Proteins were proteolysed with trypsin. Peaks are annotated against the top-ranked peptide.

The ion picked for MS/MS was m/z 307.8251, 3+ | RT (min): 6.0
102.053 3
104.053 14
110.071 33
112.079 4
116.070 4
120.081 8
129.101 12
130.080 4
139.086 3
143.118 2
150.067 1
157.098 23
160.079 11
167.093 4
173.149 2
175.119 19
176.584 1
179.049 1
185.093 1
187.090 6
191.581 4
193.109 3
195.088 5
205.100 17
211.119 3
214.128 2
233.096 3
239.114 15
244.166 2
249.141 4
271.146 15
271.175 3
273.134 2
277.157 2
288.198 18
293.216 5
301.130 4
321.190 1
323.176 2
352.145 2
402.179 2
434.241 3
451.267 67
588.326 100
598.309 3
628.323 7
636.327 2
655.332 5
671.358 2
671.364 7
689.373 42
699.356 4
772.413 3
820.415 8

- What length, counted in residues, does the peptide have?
  7 residues long.

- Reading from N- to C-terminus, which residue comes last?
  R, arginine.

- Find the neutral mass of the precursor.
  The value is 920.453 Da, the product of (m/z − 1.00728) and 3.

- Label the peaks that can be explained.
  [(104.053, "M immonium"), (110.071, "H immonium"), (175.119, "y1"), (205.100, "a2"), (211.119, "internal TH-CO"), (233.096, "b2"), (239.114, "internal TH"), (271.175, "y2-NH3"), (273.134, "internal HY-CO"), (277.157, "internal YL"), (301.130, "internal HY"), (402.179, "internal THY"), (434.241, "y3-NH3"), (451.267, "y3"), (588.326, "y4"), (671.364, "y5-H2O"), (689.373, "y5"), (820.415, "y6")]

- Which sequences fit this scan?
  TMTHYLR
Posterior probability: 0.99
Runners-up: n/a

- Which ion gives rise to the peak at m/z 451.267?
  The ion at m/z 451.267 is y3, corresponding to the last 3 residues (YLR), charge 1+.

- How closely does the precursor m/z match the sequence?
  theoretical_mz=307.8252; error=-0.4 ppm.